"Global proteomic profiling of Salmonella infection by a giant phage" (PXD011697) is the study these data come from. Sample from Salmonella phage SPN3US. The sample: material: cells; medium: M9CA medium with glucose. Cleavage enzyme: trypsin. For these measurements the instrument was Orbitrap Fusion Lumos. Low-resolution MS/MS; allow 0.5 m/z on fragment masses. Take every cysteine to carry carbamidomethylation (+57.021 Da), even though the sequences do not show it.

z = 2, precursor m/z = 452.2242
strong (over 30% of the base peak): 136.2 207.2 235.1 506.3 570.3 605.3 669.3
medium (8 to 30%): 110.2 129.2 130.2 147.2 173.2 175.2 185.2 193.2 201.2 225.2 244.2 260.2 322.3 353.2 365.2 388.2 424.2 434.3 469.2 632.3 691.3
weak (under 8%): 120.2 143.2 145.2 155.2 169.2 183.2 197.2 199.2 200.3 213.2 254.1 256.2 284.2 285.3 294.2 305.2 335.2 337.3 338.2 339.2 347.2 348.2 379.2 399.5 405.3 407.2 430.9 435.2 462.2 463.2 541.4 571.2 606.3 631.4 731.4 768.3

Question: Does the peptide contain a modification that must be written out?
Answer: Yes, it is modified: oxidation on M5.

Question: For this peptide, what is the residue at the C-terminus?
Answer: Residue: arginine (R).

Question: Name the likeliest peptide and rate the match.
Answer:
* AYVTM(ox)FR | confident

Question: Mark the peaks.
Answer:
175.2 → y1
322.3 → y2
469.2 → y3
570.3 → y4
669.3 → y5
335.2 → y5^2+
235.1 → b2
305.2 → y2-17
207.2 → a2
120.2 → immonium F
136.2 → immonium Y
571.2 → y4 isotope

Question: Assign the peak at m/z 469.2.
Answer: Assignment for m/z 469.2: y3, i.e. the last 3 residues (MFR), charge 1+.

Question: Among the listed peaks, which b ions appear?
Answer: b2.